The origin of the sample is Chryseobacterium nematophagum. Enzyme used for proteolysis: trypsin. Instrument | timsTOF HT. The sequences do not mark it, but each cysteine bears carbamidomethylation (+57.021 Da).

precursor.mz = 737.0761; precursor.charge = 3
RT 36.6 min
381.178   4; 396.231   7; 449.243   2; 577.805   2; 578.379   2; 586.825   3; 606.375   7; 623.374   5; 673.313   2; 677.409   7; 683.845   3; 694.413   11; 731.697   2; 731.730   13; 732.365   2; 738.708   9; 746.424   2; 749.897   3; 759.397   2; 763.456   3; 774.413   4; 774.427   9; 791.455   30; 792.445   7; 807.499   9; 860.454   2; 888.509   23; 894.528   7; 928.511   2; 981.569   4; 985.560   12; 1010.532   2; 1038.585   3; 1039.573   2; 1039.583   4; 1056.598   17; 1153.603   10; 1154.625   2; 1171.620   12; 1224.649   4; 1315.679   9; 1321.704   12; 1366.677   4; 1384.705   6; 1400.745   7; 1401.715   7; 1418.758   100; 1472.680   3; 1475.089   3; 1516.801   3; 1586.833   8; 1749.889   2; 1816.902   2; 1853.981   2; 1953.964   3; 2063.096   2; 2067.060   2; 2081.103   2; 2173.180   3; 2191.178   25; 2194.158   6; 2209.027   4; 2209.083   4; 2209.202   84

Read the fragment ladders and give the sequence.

The precursor appears at m/z 737.0761 with charge 3+; its neutral mass is 2208.206 Da.

Reading the y ions from the C-terminus, with water plus a proton (19.018) as the start:
y? 623.374: +604.356 = an unread stretch
y? 694.413: +71.039 = A
y? 807.499: +113.086 = L/I
y? 894.528: +87.029 = S
y? 981.569: +87.041 = S
y? 1038.585: +57.016 = G
y? 1153.603: +115.018 = D
y? 1224.649: +71.046 = A
y? 1321.704: +97.055 = P
y? 1418.758: +97.054 = P
y? 1853.981: +435.223 = an unread stretch
y? 2081.103: +227.122 = perhaps A + R, or L/I + N, or Q + V (order unknown)
Last y ion to MH+: 128.11 = K

b ladder as read from the N-terminus, with a proton (1.007) as the base:
b? 606.375: +605.368 = an unread stretch
b? 677.409: +71.034 = A
b? 791.455: +114.046 = N
b? 888.509: +97.054 = P
b? 985.560: +97.051 = P
b? 1056.598: +71.038 = A
b? 1171.620: +115.022 = D
b? 1315.679: +144.059 = perhaps G + S (order unknown)
b? 1586.833: +271.154 = an unread stretch
b? 1749.889: +163.056 = Y
b? 2063.096: +313.207 = an unread stretch
From: last b ion; to: whole peptide (MH+ - H2O); difference: 128.11 = K

Between the cleavages of b 606.375 and y 1853.981, by the precursor mass: 250.13 = perhaps H + L/I (order unknown)

These singly charged ions give only part of the sequence: K<gap 227.122><gap 250.13>ANPPADGSSLAY<gap 313.207>K. L is written for L/I.

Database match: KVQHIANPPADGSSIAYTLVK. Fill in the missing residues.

Gap 227.122 -> VQ (227.127)
Gap 250.13 -> HI (250.143)
Gap 313.207 -> TLV (313.200)
Whole peptide: calculated 2208.190 Da, measured 2208.206.

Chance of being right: 99%
Labelled peaks: 381.178: int. PPAD, 396.231: b7++, 449.243: int. IAYT, 577.805: b11-NH3++, 578.379: a5+, 606.375: b5+, 623.374: y5+, 677.409: b6+, 694.413: y6+, 763.456: a7+, 774.427: b7-NH3+, 791.455: b7+, 807.499: y7+, 888.509: b8+, 894.528: y8+, 981.569: y9+, 985.560: b9+, 1038.585: y10+, 1039.573: b10-NH3+, 1056.598: b10+, 1153.603: y11+, 1171.620: b11+, 1224.649: y12+, 1315.679: b13+, 1321.704: y13+, 1384.705: b14-H2O+, 1400.745: y14-H2O+, 1418.758: y14+, 1586.833: b16+, 1749.889: b17+, 1853.981: y18+, 2063.096: b20+, 2081.103: y20+, 2209.202: p+